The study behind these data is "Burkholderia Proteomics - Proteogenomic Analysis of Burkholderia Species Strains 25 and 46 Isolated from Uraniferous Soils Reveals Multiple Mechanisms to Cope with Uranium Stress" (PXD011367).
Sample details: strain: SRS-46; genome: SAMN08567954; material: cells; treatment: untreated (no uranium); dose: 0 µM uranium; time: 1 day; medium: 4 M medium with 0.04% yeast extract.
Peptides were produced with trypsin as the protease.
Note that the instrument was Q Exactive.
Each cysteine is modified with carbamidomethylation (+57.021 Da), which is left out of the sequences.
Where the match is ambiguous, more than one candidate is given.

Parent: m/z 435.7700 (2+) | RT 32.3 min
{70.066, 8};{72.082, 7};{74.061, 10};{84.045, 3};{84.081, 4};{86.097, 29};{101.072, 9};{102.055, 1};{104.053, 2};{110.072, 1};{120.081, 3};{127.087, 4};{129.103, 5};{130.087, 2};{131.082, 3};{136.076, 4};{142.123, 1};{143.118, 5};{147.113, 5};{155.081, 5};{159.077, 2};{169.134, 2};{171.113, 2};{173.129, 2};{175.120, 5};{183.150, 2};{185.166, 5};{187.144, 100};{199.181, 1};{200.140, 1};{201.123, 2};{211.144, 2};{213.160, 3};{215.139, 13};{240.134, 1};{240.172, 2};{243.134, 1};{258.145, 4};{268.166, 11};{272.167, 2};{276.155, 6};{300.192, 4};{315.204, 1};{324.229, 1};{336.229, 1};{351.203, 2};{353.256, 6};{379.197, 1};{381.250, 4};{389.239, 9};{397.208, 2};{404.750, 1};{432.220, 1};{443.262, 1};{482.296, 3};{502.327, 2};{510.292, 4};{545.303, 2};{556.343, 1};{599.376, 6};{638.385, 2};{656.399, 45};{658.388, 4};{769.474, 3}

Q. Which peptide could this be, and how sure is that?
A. TLGPLLEK
Estimated probability: 0.99
Runners-up: nothing close

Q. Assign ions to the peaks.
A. {"y1": 147.113, "y2": 276.155, "y3": 389.239, "y4": 502.327, "y5": 599.376, "y5 2+": 300.192, "y6": 656.399, "y7": 769.474, "b2": 215.139, "b5": 482.296, "y1-H2O": 129.103, "y1-NH3": 130.087, "y2-H2O": 258.145, "y6-H2O": 638.385, "b4-H2O": 351.203, "a1": 74.061, "a2": 187.144, "internal GP-CO": 127.087, "internal LG-CO": 143.118, "internal GP": 155.081, "internal LG": 171.113, "internal PL-CO": 183.150, "internal PL": 211.144, "internal LE": 243.134, "internal LGP": 268.166, "internal PLL": 324.229, "internal LGPL": 381.250, "imm. P": 70.066, "imm. E-H2O": 84.045, "imm. K-NH3": 84.081, "imm. L/I": 86.097, "imm. E": 102.055}

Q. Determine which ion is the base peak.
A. The identity of the m/z 187.144 peak is a2: the first 2 residues (TL), charge 1+, minus CO.

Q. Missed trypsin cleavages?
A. No, none.

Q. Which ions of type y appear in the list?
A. y1, y2, y3, y4, y5, y6 and y7.